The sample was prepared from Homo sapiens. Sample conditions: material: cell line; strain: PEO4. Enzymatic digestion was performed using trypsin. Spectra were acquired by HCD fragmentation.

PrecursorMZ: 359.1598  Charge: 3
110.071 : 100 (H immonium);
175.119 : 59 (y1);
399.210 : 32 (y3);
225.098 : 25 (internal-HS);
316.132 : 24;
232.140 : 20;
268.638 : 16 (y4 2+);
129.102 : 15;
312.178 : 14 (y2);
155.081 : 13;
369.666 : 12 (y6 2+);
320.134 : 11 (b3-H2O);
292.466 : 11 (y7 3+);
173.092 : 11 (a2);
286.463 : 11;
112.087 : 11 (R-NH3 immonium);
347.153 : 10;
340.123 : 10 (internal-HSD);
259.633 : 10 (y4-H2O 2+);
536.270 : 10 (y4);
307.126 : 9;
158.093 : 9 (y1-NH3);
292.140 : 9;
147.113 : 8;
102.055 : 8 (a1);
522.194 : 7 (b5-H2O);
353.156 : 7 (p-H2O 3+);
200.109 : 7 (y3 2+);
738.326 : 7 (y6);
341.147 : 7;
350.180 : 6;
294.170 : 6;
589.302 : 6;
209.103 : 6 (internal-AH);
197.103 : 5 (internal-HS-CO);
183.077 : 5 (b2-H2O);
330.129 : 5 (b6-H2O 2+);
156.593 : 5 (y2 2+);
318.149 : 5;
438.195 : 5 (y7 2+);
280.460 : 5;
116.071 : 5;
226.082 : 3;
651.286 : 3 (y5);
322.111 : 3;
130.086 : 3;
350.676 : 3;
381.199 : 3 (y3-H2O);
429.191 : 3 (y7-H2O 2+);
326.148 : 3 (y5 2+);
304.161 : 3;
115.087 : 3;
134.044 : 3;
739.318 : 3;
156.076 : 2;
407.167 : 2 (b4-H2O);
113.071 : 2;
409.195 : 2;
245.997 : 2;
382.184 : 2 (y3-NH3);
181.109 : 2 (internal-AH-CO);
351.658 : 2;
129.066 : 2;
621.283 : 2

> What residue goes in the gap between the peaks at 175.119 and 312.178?
The difference is 137.059, which corresponds to histidine (H), residue mass 137.059.

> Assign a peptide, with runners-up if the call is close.
EAHSDHSHR, probability 99%